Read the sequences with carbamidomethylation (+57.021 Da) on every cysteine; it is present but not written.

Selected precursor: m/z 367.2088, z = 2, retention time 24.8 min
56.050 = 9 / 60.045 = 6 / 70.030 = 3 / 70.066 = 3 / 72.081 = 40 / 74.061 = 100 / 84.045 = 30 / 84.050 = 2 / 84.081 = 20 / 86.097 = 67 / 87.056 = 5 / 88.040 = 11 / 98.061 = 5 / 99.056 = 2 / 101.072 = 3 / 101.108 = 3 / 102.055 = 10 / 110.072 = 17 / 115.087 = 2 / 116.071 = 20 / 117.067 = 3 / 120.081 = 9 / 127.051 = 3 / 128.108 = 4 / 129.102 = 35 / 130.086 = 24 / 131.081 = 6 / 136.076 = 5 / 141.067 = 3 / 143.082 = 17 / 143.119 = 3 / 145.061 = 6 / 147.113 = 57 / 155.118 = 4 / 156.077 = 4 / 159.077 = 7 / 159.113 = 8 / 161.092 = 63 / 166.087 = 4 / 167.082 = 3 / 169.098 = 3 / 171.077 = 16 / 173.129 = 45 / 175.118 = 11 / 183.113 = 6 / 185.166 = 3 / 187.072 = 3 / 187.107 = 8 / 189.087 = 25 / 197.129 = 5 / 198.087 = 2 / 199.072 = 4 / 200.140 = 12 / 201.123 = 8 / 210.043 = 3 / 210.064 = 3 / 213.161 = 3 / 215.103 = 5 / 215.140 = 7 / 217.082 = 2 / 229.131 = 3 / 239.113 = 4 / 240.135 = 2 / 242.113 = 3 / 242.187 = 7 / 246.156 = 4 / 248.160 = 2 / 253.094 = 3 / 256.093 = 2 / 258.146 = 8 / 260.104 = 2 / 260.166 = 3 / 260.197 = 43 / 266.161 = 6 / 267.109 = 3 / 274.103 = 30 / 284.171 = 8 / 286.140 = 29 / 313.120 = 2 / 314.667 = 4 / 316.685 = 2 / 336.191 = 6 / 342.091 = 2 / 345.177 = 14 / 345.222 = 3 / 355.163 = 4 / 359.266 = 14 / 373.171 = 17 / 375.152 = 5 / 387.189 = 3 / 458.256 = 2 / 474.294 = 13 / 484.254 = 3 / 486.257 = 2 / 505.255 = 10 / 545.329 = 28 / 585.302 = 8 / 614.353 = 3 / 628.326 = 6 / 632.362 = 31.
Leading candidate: TSADVLK, probability 0.98
Molecular formula: C31H56N8O12; Theoretical neutral mass: 732.4018 Da; Error: +1.7 ppm; Intensity explained: 64%; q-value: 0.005; From protein: Probable pyruvate dehydrogenase E1 component subunit alpha, mitochondrial (pdha-1, P52899); Organism: Caenorhabditis elegans; Residues whose order the peaks leave open: none
Marked peaks: Imm-S at 60.045; Imm-V at 72.081; a1 at 74.061; Imm-K-NH3 at 84.081; Imm-L/I at 86.097; Imm-D at 88.040; Imm-K at 101.108; y1-H2O at 129.102; y1-NH3 at 130.086; int(SA-CO) at 131.081; int(SA-H2O) at 141.067; y1 at 147.113; int(SA) at 159.077; a2 at 161.092; b2-H2O at 171.077; int(VL-CO) at 185.166; int(AD) at 187.072; int(DV-CO) at 187.107; b2 at 189.087; int(VL) at 213.161; int(DV) at 215.103; b3-H2O at 242.113; y2-H2O at 242.187; int(SAD-H2O) at 256.093; y2 at 260.197; int(SAD) at 274.103; int(ADV) at 286.140; y6^2 at 316.685; y3 at 359.266; int(SADV) at 373.171; b4 at 375.152; y4 at 474.294; y5 at 545.329; y6-H2O at 614.353; y6 at 632.362

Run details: Species in the dataset: Caenorhabditis elegans and Homo sapiens. For digestion, trypsin was used. These are HCD spectra acquired on Q Exactive HF.